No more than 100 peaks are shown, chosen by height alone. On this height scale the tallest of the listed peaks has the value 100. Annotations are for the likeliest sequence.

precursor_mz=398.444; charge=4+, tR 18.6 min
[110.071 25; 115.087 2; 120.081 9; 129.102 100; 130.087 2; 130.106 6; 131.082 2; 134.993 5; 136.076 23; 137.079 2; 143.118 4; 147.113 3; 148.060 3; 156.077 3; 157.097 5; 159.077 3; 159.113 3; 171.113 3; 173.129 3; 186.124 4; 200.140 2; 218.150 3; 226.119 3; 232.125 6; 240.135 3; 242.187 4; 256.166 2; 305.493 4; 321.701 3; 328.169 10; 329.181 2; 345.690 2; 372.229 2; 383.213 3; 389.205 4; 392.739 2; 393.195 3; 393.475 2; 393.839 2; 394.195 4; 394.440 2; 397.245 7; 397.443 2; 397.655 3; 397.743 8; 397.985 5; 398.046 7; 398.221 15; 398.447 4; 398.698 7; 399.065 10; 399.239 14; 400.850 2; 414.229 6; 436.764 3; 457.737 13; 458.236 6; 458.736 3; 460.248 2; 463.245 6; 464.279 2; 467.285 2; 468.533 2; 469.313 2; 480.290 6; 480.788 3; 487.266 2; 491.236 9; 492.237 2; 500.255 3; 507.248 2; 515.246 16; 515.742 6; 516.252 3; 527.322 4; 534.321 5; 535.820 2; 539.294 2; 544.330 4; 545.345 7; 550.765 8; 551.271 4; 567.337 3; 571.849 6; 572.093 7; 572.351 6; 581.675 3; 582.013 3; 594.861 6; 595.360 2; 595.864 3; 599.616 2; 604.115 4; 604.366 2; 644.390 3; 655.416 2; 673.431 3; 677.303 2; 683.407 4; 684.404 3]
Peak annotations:
m/z 110.071: H immonium
m/z 136.076: Y immonium
m/z 137.079: Y immonium M+1
m/z 156.077: b3-NH3(2+)
m/z 305.493: y7(3+)
m/z 328.169: b3
m/z 389.205: y6(2+)
m/z 393.195: y3
m/z 394.195: parent-NH3(4+)
m/z 398.447: parent(4+)
m/z 398.698: parent(4+) M+1
m/z 457.737: y7(2+)
m/z 458.236: y7(2+) M+1
m/z 458.736: y7(2+) M+2
m/z 491.236: b4
m/z 492.237: b4 M+1
m/z 515.246: y8(2+)
m/z 550.765: y9(2+)
m/z 551.271: y9(2+) M+1
m/z 677.303: b6
Possible peptides:
  GRNYADHVREMRS, probability 99%
Modified residues: none | Theoretical neutral mass: 1589.7481 Da | Intensity explained: 27% | Backbone bonds with an ion: 6 of 12 | Measured neutral mass: 1589.747 Da | Residues the ladder does not order: G1-N3, V8-E10, M11-S13

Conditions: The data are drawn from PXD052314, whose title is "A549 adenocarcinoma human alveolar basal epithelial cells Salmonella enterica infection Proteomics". The study covers Escherichia coli and Homo sapiens. The study asks whether proteasome-derived peptides act as antimicrobial defense peptides and how proteasome composition changes during bacterial infection. A549 lung epithelial cells were infected with Salmonella enterica for 1 or 4 hours in triplicate and analysed by whole-cell shotgun proteomics, peptidomics of proteasome-derived peptides (MAPP) and proteasome pull-down proteomics. Recorded for this sample: strain: A549; material: cells. Prep note: protease digestion skipped. For these measurements the instrument was Orbitrap Exploris 480 and fragmentation was done by HCD.